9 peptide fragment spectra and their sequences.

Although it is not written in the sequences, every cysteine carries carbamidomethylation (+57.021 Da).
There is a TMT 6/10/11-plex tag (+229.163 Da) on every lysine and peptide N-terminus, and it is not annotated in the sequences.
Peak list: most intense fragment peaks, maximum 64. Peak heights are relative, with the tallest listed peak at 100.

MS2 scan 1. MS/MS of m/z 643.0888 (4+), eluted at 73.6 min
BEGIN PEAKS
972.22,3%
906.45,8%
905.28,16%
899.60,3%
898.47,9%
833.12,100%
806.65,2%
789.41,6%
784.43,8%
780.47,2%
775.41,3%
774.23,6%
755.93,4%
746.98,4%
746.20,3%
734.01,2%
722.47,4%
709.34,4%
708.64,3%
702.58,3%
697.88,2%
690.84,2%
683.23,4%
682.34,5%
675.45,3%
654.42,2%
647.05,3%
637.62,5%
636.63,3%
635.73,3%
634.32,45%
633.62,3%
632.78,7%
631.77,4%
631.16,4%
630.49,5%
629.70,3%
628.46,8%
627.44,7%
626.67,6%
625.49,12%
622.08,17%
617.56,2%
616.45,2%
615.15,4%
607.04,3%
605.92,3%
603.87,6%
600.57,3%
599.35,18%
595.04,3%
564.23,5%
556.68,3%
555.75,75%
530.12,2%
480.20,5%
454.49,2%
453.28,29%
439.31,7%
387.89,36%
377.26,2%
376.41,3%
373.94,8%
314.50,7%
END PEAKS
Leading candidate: LHFFMPGFAPLTSRGSQQYR
Confidence: 90%
Alternative assignments: none found
Formula: C116[13C]4H178N31[15N]O29S
Share of listed intensity explained: 53%
Identified fragments: y15++ at 833.12 | y15+++ at 555.75 | y16++ at 898.47 | b2 at 480.20 | b4 at 774.23 | b4++ at 387.89 | b5 at 905.28 | b5++ at 453.28 | a3 or y16+++ at 599.35 | b4 iso1 at 775.41 | b5 iso1 at 906.45

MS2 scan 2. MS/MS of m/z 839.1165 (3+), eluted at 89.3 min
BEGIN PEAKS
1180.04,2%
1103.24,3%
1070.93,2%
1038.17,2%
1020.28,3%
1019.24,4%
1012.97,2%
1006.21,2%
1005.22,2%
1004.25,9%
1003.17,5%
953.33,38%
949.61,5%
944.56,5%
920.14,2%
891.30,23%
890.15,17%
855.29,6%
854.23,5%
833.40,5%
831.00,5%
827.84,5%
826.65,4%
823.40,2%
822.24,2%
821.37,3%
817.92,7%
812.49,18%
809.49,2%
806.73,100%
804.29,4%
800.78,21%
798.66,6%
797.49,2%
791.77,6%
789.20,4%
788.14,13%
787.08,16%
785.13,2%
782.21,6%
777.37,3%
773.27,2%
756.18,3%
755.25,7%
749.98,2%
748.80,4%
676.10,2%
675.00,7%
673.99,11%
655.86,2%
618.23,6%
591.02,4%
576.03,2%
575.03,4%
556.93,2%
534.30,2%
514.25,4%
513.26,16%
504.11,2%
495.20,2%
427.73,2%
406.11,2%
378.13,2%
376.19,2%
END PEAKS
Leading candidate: ITS(ph)PVLVGEENNVVHNQK
Confidence: 90%
Alternative assignments: IT(ph)SPVLVGEENNVVHNQK [10%]
The site of the modification is ambiguous.
Formula: C101[13C]8H182N27[15N]2O36P
Share of listed intensity explained: 41%
Protein: Rho guanine nucleotide exchange factor 12 (Arhgef12, Q8R4H2)
Identified fragments for the first candidate: y2 at 504.11 | y3 at 618.23 | y4 at 755.25 | y5 at 854.23 | y6 at 953.33 | y9++ at 655.86 | y11++ at 748.80 | b3-H3PO4 at 513.26 | precursor-H3PO4+++ at 806.73 | b3-H3PO4 iso1 at 514.25 | y4 iso1 at 756.18

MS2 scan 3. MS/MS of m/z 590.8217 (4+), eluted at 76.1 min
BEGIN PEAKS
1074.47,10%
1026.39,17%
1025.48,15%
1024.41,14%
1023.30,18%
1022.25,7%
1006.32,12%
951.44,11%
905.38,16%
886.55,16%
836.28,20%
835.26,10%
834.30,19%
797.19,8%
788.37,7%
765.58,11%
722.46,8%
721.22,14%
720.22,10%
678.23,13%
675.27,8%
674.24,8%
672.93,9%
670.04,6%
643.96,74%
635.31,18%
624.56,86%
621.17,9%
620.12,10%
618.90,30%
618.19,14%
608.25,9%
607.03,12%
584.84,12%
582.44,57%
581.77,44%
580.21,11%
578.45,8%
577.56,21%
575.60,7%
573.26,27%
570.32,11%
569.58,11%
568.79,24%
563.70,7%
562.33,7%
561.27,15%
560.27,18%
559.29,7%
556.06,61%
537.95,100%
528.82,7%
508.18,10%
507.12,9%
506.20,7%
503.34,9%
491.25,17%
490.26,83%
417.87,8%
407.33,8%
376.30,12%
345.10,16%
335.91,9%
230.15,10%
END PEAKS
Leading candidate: IVQTCNEPLASTNNVNK
Confidence: 90%
Alternative assignments: none found
Formula: C94[13C]8H172N26[15N]2O33S
Share of listed intensity explained: 30%
Protein: Plexin-A4 (Plxna4, Q80UG2)
Identified fragments: y1 at 376.30 | y2 at 490.26 | y7++ at 503.34 | y10++ at 643.96 | y12++ at 765.58 | b3 at 570.32 | b7 at 1074.47 | b7++ at 537.95 | b10++ at 678.23 | b14++ at 886.55 | y2 iso1 at 491.25

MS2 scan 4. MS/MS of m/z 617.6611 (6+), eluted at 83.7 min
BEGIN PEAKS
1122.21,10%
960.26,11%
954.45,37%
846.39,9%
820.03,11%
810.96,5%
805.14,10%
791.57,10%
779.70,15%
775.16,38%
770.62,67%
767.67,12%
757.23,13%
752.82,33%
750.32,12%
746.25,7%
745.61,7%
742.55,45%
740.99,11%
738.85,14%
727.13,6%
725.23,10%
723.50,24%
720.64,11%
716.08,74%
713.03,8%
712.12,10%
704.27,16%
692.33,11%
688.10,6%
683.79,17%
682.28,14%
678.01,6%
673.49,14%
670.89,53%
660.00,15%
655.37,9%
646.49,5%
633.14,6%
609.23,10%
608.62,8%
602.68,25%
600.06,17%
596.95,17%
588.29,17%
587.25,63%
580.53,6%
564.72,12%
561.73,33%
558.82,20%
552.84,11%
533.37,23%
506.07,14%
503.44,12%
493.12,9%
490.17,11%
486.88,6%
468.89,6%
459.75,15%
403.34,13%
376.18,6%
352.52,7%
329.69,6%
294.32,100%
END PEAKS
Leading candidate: FGQAATMEGIGAIGGTPPAFNRPAPGAEFAPNK
Confidence: 99%
Alternative assignments: none found
Formula: C161[13C]8H260N42[15N]2O47S
Share of listed intensity explained: 36%
Protein: Non-POU domain-containing octamer-binding protein (Nono, Q99K48)
Identified fragments: y1 at 376.18 | y2 at 490.17 | y3 at 587.25 | y3++ at 294.32 | y4++ at 329.69 | y7++ at 503.44 | y9++ at 580.53 | y17+++ at 670.89 | y19+++ at 723.50 | b5 at 704.27 | b7++ at 468.89 | b9++ at 561.73 | b16++ at 846.39 | y5++ or b6++ at 403.34 | y20+++ or y12++ at 742.55 | y3 iso1 at 588.29

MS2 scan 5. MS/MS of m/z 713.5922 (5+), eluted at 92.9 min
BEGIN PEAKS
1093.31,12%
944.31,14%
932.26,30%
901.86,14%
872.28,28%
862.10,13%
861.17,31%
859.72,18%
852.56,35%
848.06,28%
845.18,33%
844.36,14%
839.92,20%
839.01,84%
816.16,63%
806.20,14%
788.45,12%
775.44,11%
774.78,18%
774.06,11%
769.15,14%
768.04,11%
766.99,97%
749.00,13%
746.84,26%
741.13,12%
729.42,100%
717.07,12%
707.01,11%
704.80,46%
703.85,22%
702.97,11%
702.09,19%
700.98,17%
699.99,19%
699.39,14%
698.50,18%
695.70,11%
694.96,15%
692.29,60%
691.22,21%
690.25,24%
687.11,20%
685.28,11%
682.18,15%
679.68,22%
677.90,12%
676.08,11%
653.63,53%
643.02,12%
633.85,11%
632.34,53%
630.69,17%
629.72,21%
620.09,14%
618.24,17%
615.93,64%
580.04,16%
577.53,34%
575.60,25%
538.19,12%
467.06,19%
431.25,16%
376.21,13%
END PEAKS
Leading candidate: AEEVKQDKDDIINIFSVASGHLYER
Confidence: 99%
Alternative assignments: none found
Formula: C150[13C]12H258N37[15N]3O49
Share of listed intensity explained: 19%
Protein: UDP-glucose:glycoprotein glucosyltransferase 1 (Uggt1, Q6P5E4)
Identified fragments: y7 at 861.17 | y12++ at 690.25 | y13++ at 746.84 | b13+++ at 729.42 | b15+++ at 816.16 | b16+++ at 845.18 | y3 or y8++ at 467.06 | y7 iso1 at 862.10

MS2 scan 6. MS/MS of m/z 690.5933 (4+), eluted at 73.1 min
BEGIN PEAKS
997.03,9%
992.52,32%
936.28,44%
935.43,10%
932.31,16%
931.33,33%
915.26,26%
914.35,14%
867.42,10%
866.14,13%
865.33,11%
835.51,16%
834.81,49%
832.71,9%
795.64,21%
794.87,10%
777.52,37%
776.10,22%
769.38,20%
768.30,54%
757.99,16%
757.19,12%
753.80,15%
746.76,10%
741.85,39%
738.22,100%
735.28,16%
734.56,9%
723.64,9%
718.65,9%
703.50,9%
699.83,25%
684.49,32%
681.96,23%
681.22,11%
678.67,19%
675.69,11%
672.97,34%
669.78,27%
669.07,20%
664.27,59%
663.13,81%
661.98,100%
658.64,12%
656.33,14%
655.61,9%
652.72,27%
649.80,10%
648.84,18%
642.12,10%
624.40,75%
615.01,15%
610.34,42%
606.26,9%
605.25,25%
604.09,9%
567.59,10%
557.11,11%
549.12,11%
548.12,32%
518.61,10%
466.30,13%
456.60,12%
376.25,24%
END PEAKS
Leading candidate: IVYYYCDADGHFHLIDGDK
Confidence: 99%
Alternative assignments: none found
Formula: C121[13C]8H185N27[15N]2O36S
Share of listed intensity explained: 53%
Protein: Phosphoacetylglucosamine mutase (Pgm3, Q9CYR6)
Identified fragments: y1 at 376.25 | y3 at 548.12 | y9++ at 655.61 | y10++ at 684.49 | y11++ at 741.85 | y12++ at 777.52 | y13++ at 834.81 | y14++ at 915.26 | y14+++ at 610.34 | b3 at 605.25 | b4 at 768.30 | b5 at 931.33 | b12++ at 867.42 | b13++ at 936.28 | b13+++ at 624.40 | b14++ at 992.52 | b14+++ at 661.98 | b16+++ at 738.22 | y3 iso1 at 549.12 | b3 iso1 at 606.26 | b4 iso1 at 769.38 | b5 iso1 at 932.31

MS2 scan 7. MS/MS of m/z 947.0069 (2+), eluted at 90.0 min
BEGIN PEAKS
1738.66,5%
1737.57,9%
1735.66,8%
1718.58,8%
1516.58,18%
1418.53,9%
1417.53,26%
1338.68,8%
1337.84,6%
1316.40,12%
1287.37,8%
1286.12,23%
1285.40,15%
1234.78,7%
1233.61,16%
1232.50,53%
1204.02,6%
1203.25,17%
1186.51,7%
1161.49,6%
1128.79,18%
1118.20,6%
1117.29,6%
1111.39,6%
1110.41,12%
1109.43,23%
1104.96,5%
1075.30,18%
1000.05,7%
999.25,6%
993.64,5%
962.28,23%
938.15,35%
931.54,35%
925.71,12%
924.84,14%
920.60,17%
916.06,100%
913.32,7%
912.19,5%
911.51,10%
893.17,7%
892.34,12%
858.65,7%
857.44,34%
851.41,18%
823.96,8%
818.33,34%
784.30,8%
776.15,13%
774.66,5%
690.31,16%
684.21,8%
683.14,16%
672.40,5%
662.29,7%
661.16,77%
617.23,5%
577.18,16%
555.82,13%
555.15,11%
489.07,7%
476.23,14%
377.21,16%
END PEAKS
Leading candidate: FVTLQIWDTAGQER
Confidence: 99%
Alternative assignments: none found
Formula: C83[13C]4H134N21[15N]O25
Share of listed intensity explained: 46%
Protein: Ras-related protein Rab-9B (Rab9b, Q8BHH2)
Identified fragments: y4 at 489.07 | y6 at 661.16 | y7 at 776.15 | y8 at 962.28 | y9 at 1075.30 | y11 at 1316.40 | y12 at 1417.53 | y13 at 1516.58 | b1 at 377.21 | b2 at 476.23 | b3 at 577.18 | b4 at 690.31 | b5 at 818.33 | b6 at 931.54 | b8 at 1232.50 | y10-NH3 at 1186.51 | b4-H2O at 672.40 | b6-H2O at 913.32 | precursor-H2O++ at 938.15 | b8 iso1 at 1233.61 | y12 iso1 at 1418.53

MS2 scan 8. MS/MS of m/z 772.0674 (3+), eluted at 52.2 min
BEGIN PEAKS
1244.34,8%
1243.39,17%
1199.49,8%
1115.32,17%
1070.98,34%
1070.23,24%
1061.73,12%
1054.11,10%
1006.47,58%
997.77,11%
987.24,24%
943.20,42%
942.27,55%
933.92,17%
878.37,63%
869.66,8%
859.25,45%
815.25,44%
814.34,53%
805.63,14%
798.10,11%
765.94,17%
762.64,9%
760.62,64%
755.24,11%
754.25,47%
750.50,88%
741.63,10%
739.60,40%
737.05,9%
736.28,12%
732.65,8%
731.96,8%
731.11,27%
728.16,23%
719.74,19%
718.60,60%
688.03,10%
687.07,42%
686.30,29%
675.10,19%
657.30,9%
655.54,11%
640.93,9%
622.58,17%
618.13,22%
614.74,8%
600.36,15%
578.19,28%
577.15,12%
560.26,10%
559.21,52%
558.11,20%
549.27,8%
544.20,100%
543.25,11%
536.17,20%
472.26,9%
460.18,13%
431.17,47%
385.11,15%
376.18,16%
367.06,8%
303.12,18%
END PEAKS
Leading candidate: MVSALQQQQQQQQQQQR
Confidence: 99%
Alternative assignments: none found
Formula: C91[13C]4H161N32[15N]O32S
Share of listed intensity explained: 55%
Protein: Trinucleotide repeat-containing gene 6B protein (Tnrc6b, Q8BKI2)
Identified fragments: y2 at 303.12 | y3 at 431.17 | y4 at 559.21 | y5 at 687.07 | y7++ at 472.26 | y8++ at 536.17 | y9 at 1199.49 | y9++ at 600.36 | y11++ at 728.16 | b2 at 460.18 | b4 at 618.13 | b5 at 731.11 | b6 at 859.25 | b7 at 987.24 | b8 at 1115.32 | b8++ at 558.11 | b9 at 1243.39 | b9++ at 622.58 | b10++ at 686.30 | b11++ at 750.50 | b12++ at 814.34 | b13++ at 878.37 | b14++ at 942.27 | b15++ at 1006.47 | b16++ at 1070.23 | y6-NH3 at 798.10 | b8-H2O++ at 549.27 | precursor-H2O+++ at 765.94 | y4 iso1 at 560.26 | y5 iso1 at 688.03 | b5 iso1 at 731.96 | b9 iso1 at 1244.34

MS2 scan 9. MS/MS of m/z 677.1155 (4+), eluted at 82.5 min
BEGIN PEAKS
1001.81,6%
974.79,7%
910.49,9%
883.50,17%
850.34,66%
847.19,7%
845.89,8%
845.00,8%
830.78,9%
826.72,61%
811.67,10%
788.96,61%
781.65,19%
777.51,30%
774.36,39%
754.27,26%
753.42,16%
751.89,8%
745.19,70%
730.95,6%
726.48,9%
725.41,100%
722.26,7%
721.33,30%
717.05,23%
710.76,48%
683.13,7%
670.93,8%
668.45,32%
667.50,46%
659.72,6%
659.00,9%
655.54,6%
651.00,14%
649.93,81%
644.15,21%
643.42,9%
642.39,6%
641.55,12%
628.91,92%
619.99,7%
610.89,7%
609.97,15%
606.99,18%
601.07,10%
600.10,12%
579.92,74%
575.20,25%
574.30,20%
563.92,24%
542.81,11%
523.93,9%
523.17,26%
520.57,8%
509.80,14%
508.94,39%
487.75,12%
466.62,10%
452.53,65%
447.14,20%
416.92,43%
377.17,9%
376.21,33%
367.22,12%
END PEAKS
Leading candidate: NNQFQALLQYGDPVNAQQAK
Confidence: 90%
Alternative assignments: none found
Formula: C114[13C]8H191N31[15N]2O36
Share of listed intensity explained: 26%
Protein: Polypyrimidine tract-binding protein 2 (Ptbp2, Q91Z31)
Identified fragments: y1 at 376.21 | y2 at 447.14 | y3 at 575.20 | y5 at 774.36 | y8++ at 542.81 | y10++ at 628.91 | y11++ at 710.76 | y13++ at 830.78 | b10++ at 725.41 | b12++ at 811.67 | b16++ at 1001.81 | y1 iso1 at 377.17

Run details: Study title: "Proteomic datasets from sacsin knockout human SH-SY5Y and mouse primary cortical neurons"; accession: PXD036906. Material from Mus musculus was analysed. The protein sample was treated with trypsin for digestion. Ion dissociation was performed by CID. Fragment masses are of low resolution, good to about 0.5 m/z.